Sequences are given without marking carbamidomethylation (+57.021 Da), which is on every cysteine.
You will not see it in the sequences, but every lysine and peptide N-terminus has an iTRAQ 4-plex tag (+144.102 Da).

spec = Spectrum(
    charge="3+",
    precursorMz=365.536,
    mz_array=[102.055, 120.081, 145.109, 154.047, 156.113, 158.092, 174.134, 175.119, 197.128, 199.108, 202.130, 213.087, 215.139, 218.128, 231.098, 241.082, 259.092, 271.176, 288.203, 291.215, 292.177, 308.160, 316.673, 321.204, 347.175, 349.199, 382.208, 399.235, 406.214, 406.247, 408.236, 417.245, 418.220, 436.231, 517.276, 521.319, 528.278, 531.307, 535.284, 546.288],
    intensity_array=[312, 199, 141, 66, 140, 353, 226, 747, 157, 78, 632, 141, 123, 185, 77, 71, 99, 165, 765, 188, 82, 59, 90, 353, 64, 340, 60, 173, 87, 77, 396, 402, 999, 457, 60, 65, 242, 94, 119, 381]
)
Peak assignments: 175.119: y1 +R | 288.203: y2 +L | 417.245: y3 +E | 546.288: y4 +E | 202.130: b1 +G | 349.199: b2 +F | 436.231: b3 +S | 158.092: y1-NH3 | 271.176: y2-NH3 | 399.235: y3-H2O | 528.278: y4-H2O | 418.220: b3-H2O | 531.307: b4-H2O | 174.134: a1 | 321.204: a2 | 408.236: a3 | 231.098: int EE-CO | 241.082: int EE-H2O | 259.092: int EE | 102.055: immonium E | 120.081: immonium F | 145.109: intact tag
Interpretation: GFSLEELR, confident
PTMs: only the fixed ones; Intensity explained: 81%; Cleavages seen: 7 of 7; Measured neutral mass: 1093.586 Da; Order taken from the database: none

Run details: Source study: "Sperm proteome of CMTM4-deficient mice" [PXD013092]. Material from Mus musculus was analysed. Sample details: material: sperm; itraq mix: Cmtm4 knockout and wild type. Proteins were proteolysed with trypsin. The spectra were recorded on Q Exactive.